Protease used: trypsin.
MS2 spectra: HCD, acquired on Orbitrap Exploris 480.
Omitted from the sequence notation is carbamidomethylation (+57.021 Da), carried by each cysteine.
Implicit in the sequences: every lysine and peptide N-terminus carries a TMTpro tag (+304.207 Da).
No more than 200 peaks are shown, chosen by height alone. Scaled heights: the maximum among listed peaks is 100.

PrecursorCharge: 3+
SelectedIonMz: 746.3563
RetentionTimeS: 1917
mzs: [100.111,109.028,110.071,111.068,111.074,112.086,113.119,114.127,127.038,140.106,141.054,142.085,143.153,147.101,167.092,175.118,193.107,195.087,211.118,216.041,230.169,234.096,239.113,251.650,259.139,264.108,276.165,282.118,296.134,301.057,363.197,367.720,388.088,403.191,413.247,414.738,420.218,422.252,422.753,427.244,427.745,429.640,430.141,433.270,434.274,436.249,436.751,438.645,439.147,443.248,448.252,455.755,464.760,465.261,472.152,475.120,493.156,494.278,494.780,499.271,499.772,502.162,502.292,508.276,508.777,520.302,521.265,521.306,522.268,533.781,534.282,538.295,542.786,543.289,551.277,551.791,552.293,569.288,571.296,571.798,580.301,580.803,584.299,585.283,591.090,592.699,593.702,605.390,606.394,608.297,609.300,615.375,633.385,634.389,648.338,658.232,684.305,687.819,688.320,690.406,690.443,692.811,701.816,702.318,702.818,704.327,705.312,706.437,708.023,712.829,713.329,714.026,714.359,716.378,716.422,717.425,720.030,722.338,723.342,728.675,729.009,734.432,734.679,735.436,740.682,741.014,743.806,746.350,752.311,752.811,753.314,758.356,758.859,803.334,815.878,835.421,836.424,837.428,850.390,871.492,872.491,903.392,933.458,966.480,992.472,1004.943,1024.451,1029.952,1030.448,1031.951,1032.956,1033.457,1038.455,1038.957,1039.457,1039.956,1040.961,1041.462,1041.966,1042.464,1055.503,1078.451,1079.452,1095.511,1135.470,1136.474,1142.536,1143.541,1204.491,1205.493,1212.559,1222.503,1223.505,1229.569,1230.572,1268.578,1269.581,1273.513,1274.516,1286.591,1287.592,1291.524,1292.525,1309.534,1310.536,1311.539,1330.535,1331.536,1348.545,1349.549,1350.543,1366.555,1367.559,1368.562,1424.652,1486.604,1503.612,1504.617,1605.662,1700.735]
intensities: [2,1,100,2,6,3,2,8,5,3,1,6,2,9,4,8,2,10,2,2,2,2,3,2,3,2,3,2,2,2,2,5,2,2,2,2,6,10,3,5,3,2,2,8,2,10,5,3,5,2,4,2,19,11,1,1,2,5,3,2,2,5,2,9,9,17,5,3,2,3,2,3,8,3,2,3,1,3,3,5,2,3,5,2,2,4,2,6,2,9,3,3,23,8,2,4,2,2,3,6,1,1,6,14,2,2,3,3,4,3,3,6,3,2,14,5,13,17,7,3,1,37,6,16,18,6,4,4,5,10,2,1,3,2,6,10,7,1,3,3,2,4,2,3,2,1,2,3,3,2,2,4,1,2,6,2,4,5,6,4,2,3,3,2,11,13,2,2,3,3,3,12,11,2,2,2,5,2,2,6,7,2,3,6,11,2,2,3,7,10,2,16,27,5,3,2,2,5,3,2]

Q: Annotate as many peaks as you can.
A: 175.118 y1+ +R, 276.165 y2+ +T, 363.197 y3+ +S, 420.218 y4+ +G, 521.265 y5+ +T, 608.297 y6+ +S, 722.338 y7+ +N, 835.421 y8+ +I, 1078.451 y9+ +Y(ph), 1135.470 y10+ +G, 1222.503 y11+ +S, 1309.534 y12+ +S, 1366.555 y13+ +G, 1503.612 y14+ +H, 752.311 y14++, 433.270 b1+ +Q, 520.302 b2+ +S, 633.385 b3+ +L, 734.432 b4+ +T, 871.492 b5+ +H, 436.249 b5++, 464.760 b6++ +G, 508.276 b7++ +S, 551.791 b8++ +S, 580.301 b9++ +G, 701.816 b10++ +Y(ph), 758.356 b11++ +I, 259.139 y2-NH3+, 403.191 y4-NH3+, 704.327 y7-H2O+, 705.312 y7-NH3+, 1204.491 y11-H2O+, 1291.524 y12-H2O+, 1348.545 y13-H2O+, 502.292 b2-H2O+, 615.375 b3-H2O+, 716.422 b4-H2O+, 427.244 b5-H2O++, 455.755 b6-H2O++, 499.271 b7-H2O++, 542.786 b8-H2O++, 571.296 b9-H2O++, 692.811 b10-H2O++, 605.390 a3+, 706.437 a4+, 740.682 prec-NH3+++, 746.350 prec+++, 167.092 internal-HG-CO, 195.087 internal-HG, 211.118 internal-TH-CO, 239.113 internal-TH, 264.108 internal-HGS-H2O, 282.118 internal-HGS, 296.134 internal-THG, 301.057 internal-GY(ph), 388.088 internal-SGY(ph), 475.120 internal-SSGY(ph), 110.071 immonium H, 112.086 immonium R-NH3, 216.041 immonium Y(ph), 111.074 immonium H isotope, 427.745 b5-H2O++ isotope, 434.274 b1+ isotope, 436.751 b5++ isotope, 465.261 b6++ isotope, 499.772 b7-H2O++ isotope, 508.777 b7++ isotope, 521.306 b2+ isotope, 522.268 y5+ isotope, 543.289 b8-H2O++ isotope, 552.293 b8++ isotope, 606.394 a3+ isotope, 609.300 y6+ isotope, 634.389 b3+ isotope, 717.425 b4-H2O+ isotope, 723.342 y7+ isotope, 735.436 b4+ isotope, 741.014 prec-NH3+++ isotope, 836.424 y8+ isotope, 837.428 y8+ 2nd isotope, 872.491 b5+ isotope, 1079.452 y9+ isotope, 1136.474 y10+ isotope, 1205.493 y11-H2O+ isotope, 1223.505 y11+ isotope, 1292.525 y12-H2O+ isotope, 1349.549 y13-H2O+ isotope, 1350.543 y13-H2O+ 2nd isotope

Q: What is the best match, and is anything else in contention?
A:
1. QSLTHGSSGY(ph)INSTGSTR | high

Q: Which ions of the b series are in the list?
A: b1, b2, b3, b4, b5, b6, b7, b8, b9, b10 and b11.

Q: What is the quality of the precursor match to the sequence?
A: The calculated m/z comes out at 746.3555, for an error of +1.1 ppm.